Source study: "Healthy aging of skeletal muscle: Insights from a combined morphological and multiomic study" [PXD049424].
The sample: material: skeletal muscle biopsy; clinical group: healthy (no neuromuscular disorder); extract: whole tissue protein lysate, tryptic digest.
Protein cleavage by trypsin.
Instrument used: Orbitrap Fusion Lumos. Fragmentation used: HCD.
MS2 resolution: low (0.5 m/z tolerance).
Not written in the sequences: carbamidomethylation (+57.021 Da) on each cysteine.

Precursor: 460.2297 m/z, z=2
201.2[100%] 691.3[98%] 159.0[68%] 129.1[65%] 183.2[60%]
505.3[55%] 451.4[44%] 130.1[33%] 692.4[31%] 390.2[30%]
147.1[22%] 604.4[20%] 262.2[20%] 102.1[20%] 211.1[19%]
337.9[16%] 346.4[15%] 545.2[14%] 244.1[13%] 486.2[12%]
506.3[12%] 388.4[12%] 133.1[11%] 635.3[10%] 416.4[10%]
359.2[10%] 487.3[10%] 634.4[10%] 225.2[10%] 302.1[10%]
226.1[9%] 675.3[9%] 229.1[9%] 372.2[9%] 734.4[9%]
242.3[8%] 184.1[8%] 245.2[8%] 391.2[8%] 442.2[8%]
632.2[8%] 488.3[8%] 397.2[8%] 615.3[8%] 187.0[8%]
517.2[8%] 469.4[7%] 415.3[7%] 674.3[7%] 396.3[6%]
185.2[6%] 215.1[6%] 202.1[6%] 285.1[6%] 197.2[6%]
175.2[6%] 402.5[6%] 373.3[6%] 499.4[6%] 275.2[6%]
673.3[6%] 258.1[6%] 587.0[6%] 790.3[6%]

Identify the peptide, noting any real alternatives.
EVWDKDK [99%]

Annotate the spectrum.
102.1: a1
129.1: y1-H2O
147.1: y1
159.0: immonium W
201.2: a2
211.1: b2-H2O
229.1: b2
262.2: y2
346.4: y5^2
390.2: y3
391.2: y3+i
397.2: b3-H2O
415.3: b3
451.4: parent-H2O^2
505.3: y4
506.3: y4+i
673.3: y5-H2O
674.3: y5-NH3
691.3: y5
692.4: y5+i

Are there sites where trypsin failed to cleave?
1, on the C-terminal side of K5.

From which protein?
Nebulin (NEB, P20929), residues 5641 to 5647.

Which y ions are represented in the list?
y1, y2, y3, y4 and y5.

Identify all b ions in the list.
b2 and b3.